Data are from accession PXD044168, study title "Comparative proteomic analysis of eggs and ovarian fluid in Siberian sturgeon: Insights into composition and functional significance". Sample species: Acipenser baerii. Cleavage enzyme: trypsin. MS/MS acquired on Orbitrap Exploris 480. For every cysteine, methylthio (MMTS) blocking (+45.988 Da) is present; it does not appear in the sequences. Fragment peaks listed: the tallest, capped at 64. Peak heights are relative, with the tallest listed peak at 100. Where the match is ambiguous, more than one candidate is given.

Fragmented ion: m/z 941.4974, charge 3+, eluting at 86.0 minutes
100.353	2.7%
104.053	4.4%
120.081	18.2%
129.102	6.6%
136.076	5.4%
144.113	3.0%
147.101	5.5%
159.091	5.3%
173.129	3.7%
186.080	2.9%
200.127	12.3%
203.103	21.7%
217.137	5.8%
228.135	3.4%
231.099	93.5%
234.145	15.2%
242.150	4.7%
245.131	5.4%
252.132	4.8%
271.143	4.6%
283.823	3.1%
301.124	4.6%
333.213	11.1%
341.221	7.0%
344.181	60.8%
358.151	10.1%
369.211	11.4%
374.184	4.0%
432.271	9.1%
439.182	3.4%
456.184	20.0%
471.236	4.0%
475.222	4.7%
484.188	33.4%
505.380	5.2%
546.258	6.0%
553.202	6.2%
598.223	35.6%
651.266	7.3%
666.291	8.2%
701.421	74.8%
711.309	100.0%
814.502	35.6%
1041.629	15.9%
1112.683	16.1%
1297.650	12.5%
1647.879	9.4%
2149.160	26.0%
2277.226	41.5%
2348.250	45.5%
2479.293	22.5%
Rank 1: TELMAGAAANVFVINDAANILPTAVVSK plus a sodium ion in place of a proton (+21.982 Da), site not determined, 40%
Observed mass: 2821.470 Da
Ions assigned:
  104.053 imm. M
  120.081 imm. F
  129.102 y(1)-H2O+
  203.103 a(2)+
  217.137 internal LM-CO
  228.135 internal IN
  231.099 b(2)+
  234.145 y(2)+
  245.131 internal LM
  333.213 y(3)+
  344.181 b(3)+
  369.211 internal PTAV
  475.222 b(4)+
  546.258 b(5)+
  701.421 y(7)+
  814.502 y(8)+
  1041.629 y(10)+
  2149.160 y(21)+
  2277.226 y(23)+
  2348.250 y(24)+
  2479.293 y(25)+